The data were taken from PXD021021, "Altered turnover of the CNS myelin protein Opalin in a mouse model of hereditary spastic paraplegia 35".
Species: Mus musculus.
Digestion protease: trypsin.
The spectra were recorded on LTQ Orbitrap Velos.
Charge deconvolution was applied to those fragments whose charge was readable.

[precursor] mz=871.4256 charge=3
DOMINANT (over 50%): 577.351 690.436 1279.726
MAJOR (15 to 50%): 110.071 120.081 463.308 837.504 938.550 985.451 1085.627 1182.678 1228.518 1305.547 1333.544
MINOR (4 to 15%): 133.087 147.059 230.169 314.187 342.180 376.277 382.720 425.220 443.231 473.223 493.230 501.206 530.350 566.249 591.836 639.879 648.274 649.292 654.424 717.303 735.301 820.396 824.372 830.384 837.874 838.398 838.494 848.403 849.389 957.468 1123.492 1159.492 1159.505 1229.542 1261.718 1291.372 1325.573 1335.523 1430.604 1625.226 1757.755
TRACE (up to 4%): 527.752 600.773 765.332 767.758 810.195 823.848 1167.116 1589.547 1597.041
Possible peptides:
1) FSEHFSIHC[Propionamide]C[Propionamide]PPFTFLNSK[TMT6plex] (99%)
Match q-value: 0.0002
Protein: Myelin-associated oligodendrocyte basic protein (Mobp, Q9D2P8)
Residues: 18-36
Protein's organism: Mus musculus
Precursor neutral mass: 2611.255 Da
Order not fixed by the main ion series: F1-H4
Identified fragments:
imm H: 110.071
imm F: 120.081
cleaved tag: 230.169
internal-PPF: 342.180
y1: 376.277
internal-PPFT: 443.231
y2: 463.308
b8(2+): 493.230
b4: 501.206
y3: 577.351
y8(2+): 591.836
b5: 648.274
y4: 690.436
b6-H2O: 717.303
b6: 735.301
a7: 820.396
b7-H2O: 830.384
y5: 837.504
b13(2+): 837.874
b7: 848.403
y6: 938.550
b8: 985.451
y7: 1085.627
b9: 1159.505
y8: 1182.678
y9-H2O: 1261.718
y9: 1279.726
a10: 1305.547
b10: 1333.544
b11: 1430.604
b14-H2O: 1757.755